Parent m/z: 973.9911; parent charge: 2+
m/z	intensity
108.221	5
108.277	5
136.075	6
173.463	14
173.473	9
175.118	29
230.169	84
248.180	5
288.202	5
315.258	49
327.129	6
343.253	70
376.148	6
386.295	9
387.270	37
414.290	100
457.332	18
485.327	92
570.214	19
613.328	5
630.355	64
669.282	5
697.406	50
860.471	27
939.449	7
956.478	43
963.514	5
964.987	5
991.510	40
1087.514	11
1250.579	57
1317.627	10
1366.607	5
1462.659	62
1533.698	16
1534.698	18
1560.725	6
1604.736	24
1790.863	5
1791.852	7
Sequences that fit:
1) [TMT6plex]-IAAPDYMPNDQDVLR, confident
Modified residues: a TMT 6/10/11-plex tag on the N-terminus; Molecular formula: C82[13C]4H136N21[15N]O27S; Calculated monoisotopic mass: 1945.9771 Da; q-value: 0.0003; Protein's organism: Chaetomium thermophilum; Observed mass: 1945.968 Da; Order taken from the database: P4-D5, P8-D10, Q11-D12
Fragment annotation: 136.08 imm. Y; 175.12 y1; 230.17 cleaved tag; 288.20 y2; 315.26 a1; 327.13 PND internal; 343.25 b1; 376.15 PDY internal; 386.30 a2; 387.27 y3; 414.29 b2; 457.33 a3; 485.33 b3; 570.21 PNDQD internal; 613.33 y5-NH3; 630.36 y5; 669.28 PNDQDV internal; 697.41 b5; 860.47 b6; 939.45 y8-NH3; 956.48 y8; 963.51 a7; 964.99 precursor-H2O^2+; 991.51 b7; 1087.51 y9; 1250.58 y10; 1317.63 b10; 1462.66 y12; 1533.70 y13; 1534.70 y13 isotope; 1560.73 b12; 1604.74 y14

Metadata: The sample was taken from Thermochaetoides thermophila. Experimental condition: strain: CGMCC 3.17990; material: mycelium; medium: CCM medium; time: 3 days growth; temperature: 30, 50 and 55 °C mixed in one TMT set; fraction: 11. The protease used was trypsin. Fragmentation: HCD; instrument: Q Exactive Plus.